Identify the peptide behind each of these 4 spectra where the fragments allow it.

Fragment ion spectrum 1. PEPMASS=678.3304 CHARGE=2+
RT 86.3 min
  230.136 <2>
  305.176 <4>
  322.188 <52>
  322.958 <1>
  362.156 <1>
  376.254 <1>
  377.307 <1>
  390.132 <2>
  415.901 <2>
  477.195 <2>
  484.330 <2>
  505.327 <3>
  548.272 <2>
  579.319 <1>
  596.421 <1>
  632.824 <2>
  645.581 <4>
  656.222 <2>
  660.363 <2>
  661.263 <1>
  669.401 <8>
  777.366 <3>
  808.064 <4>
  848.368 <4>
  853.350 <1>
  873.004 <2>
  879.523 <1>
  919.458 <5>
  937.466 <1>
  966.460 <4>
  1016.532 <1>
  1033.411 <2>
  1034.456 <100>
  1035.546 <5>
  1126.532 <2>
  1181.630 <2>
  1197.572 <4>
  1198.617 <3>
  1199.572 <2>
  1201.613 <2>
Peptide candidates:
* (tmt)-C(cam)SAQTAADFR, 99%
Chemical formula: C53[13C]4H91N16[15N]O19S; Species: Rattus norvegicus
Annotated peaks:
m/z 322.188: y2
m/z 548.272: b3
m/z 777.366: b5
m/z 919.458: b7
m/z 966.460: y9
m/z 1034.456: b8

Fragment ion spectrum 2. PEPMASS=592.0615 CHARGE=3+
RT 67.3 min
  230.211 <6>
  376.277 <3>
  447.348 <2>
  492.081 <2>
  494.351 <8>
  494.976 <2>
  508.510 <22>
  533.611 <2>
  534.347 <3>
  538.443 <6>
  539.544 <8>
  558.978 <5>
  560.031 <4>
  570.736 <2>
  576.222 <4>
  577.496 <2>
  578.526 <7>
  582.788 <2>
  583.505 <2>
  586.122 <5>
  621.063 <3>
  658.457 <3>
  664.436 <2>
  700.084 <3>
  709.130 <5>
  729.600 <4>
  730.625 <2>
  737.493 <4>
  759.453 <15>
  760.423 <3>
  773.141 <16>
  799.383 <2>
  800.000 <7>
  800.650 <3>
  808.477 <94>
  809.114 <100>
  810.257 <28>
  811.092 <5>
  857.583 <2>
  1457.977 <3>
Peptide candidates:
* (tmt)-AK(tmt)K(tmt)PAGSAK(tmt), 90%
Chemical formula: C69[13C]16H148N16[15N]4O19; Species: Rattus norvegicus
Annotated peaks:
m/z 376.277: y1
m/z 534.347: y3
m/z 658.457: b2
m/z 664.436: b7 2+
m/z 737.493: y8 2+
m/z 759.453: y6

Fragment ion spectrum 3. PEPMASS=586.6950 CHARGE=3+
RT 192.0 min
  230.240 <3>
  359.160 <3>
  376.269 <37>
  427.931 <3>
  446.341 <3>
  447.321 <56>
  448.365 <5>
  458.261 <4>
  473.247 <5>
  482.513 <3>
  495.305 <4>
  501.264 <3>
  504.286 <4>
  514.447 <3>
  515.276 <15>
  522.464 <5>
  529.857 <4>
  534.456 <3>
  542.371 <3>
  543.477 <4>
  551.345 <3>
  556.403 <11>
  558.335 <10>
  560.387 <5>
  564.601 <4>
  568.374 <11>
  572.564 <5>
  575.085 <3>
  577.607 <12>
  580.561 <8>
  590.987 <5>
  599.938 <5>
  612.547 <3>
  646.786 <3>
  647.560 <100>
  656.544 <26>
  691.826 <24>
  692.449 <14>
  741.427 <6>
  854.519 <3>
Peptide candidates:
* (tmt)-LEVAVLQESIAK(tmt), 90%
Chemical formula: C74[13C]8H142N16[15N]2O23; Species: Rattus norvegicus
Annotated peaks:
m/z 376.269: y1
m/z 447.321: y2
m/z 560.387: y3

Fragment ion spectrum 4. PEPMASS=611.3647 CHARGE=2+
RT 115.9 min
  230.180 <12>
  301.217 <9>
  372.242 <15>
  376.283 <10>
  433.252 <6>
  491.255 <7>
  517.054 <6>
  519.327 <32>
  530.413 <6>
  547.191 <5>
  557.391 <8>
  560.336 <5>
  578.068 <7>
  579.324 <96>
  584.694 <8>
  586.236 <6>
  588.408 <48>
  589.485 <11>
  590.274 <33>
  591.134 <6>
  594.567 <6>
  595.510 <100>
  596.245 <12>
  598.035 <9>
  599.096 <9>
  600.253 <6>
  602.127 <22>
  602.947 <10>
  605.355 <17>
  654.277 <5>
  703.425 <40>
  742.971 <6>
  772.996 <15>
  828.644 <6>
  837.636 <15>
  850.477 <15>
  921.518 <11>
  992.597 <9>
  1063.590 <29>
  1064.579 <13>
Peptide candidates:
* (tmt)-AAFAITSRR, 65%
* another sequence or form, 35%
Annotated peaks:
m/z 301.217: b1
m/z 372.242: b2
m/z 519.327: b3
m/z 703.425: b5
m/z 850.477: y7
m/z 921.518: y8

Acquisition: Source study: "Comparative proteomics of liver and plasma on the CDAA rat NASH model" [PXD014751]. The sample analysed here came from Rattus norvegicus. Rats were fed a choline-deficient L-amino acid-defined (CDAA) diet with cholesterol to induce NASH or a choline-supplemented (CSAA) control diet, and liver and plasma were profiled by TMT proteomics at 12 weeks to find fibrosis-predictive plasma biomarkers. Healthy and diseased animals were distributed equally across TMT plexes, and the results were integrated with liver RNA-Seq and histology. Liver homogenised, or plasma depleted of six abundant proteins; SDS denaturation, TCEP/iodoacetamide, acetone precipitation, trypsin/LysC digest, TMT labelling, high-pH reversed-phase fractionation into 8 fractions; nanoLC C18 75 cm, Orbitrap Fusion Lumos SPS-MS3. Sample conditions: strain: Han Wistar (RjHan:WI); time: 12 weeks on diet; diet: CDAA and CSAA animals mixed in one TMT plex. The proteins were cleaved with trypsin. Instrument used: Orbitrap Fusion Lumos. Fragmentation used: CID.